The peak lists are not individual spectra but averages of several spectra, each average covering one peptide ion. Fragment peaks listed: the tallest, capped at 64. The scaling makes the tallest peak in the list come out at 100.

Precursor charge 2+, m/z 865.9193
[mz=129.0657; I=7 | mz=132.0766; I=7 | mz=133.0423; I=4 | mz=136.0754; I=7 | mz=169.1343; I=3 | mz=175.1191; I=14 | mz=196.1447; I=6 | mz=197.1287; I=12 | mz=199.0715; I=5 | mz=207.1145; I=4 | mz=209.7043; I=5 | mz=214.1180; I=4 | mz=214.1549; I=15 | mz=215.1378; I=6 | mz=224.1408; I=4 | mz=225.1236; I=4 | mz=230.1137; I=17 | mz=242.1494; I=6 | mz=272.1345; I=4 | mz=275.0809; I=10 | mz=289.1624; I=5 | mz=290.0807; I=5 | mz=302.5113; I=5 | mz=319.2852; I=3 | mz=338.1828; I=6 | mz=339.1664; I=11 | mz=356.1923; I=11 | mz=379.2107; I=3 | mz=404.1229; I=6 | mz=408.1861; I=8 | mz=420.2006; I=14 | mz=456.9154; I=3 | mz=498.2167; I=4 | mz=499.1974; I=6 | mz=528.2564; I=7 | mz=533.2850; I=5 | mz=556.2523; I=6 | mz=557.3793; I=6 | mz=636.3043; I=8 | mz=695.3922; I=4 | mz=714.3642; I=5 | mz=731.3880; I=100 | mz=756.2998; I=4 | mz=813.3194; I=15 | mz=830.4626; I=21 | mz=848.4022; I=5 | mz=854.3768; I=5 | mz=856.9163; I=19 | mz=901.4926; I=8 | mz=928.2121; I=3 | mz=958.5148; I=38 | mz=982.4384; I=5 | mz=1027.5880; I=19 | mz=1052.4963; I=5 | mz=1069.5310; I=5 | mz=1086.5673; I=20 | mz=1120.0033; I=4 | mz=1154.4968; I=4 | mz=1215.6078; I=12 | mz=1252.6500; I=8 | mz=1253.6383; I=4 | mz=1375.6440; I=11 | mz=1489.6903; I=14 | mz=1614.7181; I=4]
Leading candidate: QINC(cam)EQGAVPTIMNR
Reliability: almost certain
Formula: C70H119N23O24S2
Calculated monoisotopic mass: 1729.8240 Da
Share of listed intensity explained: 71%
Backbone bonds with an ion: 12 of 14
Protein match: Aldehyde reductase Ahr (ahr, P27250)
Protein positions: 107-121
Order taken from the database: Q1-I2, P10-T11
Labelled peaks:
m/z 731.39: y6
m/z 958.51: y9
m/z 830.46: y7
m/z 1086.57: y10
m/z 856.92: prec-H2O 2+
m/z 214.15: a2
m/z 813.32: b7-NH3
m/z 175.12: y1
m/z 1489.69: y13
m/z 420.20: y3
m/z 197.13: internal-VP
m/z 1215.61: y11
m/z 339.17: b3-NH3
m/z 356.19: b3
m/z 1375.64: y12
m/z 275.08: internal-NC(cam)
m/z 901.49: y8
m/z 129.07: internal-GA
m/z 499.20: b4-NH3
m/z 404.12: internal-NC(cam)E
m/z 338.18: b3-H2O
m/z 215.14: internal-TI
m/z 242.15: b2
m/z 533.29: y4
m/z 714.36: y6-NH3
m/z 289.16: y2
m/z 290.08: internal-C(cam)E
m/z 982.44: b9-H2O
m/z 133.04: immonium C(cam)
m/z 225.12: b2-NH3
m/z 224.14: b2-H2O
m/z 756.30: b6-NH3
m/z 272.13: y2-NH3
m/z 498.22: b4-H2O
m/z 169.13: internal-VP-CO

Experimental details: The sample under study is from Escherichia coli. These are HCD spectra.